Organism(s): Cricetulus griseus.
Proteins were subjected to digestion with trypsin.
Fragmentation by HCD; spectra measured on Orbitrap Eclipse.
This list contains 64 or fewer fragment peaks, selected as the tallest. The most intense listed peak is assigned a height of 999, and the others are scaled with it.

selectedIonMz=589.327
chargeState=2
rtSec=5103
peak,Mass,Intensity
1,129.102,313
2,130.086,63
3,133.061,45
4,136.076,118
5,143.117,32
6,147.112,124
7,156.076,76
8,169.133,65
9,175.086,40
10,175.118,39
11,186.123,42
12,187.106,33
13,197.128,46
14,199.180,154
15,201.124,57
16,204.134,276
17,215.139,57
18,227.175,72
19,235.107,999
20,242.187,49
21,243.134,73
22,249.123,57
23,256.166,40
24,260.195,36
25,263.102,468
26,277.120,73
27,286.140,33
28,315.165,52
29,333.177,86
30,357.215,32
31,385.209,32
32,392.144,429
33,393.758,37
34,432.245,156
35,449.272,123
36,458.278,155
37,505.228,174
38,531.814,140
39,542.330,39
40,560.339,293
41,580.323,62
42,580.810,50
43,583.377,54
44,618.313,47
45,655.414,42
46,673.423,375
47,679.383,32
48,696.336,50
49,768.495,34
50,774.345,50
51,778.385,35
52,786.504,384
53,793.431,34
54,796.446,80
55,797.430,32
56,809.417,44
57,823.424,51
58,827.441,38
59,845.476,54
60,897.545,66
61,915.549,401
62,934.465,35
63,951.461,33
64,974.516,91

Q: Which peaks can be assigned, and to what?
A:
147.112 y1 +K
204.134 y2 +G
333.177 y3 +E
432.245 y4 +V
560.339 y5 +K
673.423 y6 +I
786.504 y7 +L
393.758 y7^2
915.549 y8 +E
458.278 y8^2
531.814 y9^2 +F
263.102 b2 +DF
392.144 b3 +E
505.228 b4 +L
618.313 b5 +I
845.476 b7 +KV
974.516 b8 +E
129.102 y1-H2O
130.086 y1-NH3
186.123 y2-H2O
187.106 y2-NH3
315.165 y3-H2O
542.330 y5-H2O
655.414 y6-H2O
768.495 y7-H2O
897.545 y8-H2O
449.272 y8-H2O^2
235.107 a2
580.323 prec-H2O^2
580.810 prec-NH3^2
199.180 int LI-CO
215.139 int EL-CO
227.175 int LI
242.187 int IK
243.134 int EL
249.123 int FE-CO
277.120 int FE
286.140 int VEG
357.215 int KVE

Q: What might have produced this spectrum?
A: DFELIKVEGK [99%]